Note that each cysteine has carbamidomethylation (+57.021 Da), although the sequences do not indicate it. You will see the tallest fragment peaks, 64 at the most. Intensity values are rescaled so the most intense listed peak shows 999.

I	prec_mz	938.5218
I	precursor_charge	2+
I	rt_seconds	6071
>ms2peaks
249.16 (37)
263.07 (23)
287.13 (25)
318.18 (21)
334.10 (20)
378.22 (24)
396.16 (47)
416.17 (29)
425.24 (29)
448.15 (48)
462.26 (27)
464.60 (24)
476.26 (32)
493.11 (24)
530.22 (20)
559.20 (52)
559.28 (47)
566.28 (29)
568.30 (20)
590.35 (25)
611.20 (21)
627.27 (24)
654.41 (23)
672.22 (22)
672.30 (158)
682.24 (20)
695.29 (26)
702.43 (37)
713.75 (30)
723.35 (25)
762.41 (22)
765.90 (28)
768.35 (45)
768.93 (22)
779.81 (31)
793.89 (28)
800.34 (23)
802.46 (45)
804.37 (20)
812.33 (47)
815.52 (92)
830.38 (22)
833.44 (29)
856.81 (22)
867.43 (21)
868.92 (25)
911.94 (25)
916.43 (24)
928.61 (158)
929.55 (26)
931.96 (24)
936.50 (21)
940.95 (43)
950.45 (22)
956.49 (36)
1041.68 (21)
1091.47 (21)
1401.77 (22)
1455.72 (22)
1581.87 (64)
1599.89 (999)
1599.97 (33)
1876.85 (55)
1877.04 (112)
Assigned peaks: [(815.52, "y7"), (928.61, "y8"), (1041.68, "y9"), (1599.89, "y14"), (1581.87, "y14-H2O"), (672.30, "internal-PDTMNL")]
Call: YIPDTMNLILLLVTEK, 0.90
Modified residues: none; Elemental formula: C87H146N18O25S; Calculated mass: 1875.0427 Da; Error: -7.3 ppm; Matched intensity: 46%; Bonds covered: 4 of 15; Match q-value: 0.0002; Source protein: Leucine-rich PPR motif-containing protein, mitochondrial (LRPPRC, A0AAA9SR44); Species: Bos taurus; Observed mass: 1875.029 Da; Residues whose order the peaks leave open: Y1-I2, P3-N7, L10-K16

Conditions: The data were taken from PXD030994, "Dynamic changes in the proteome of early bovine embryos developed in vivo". The sample is from Bos taurus. The study follows proteome changes across preimplantation development of bovine embryos produced in vivo in superovulated, inseminated donor cows. Pools of embryos at successive stages (8-12 cell, morula, compact morula, blastocyst in these runs) were compared by label-free spectral counting, with pairwise comparisons between consecutive stages. Recorded for this sample: strain: Holstein (donor dams); material: pooled embryos; setting: developed in vivo; time: blastocyst. Proteins were proteolysed with trypsin. Which instrument? timsTOF Pro.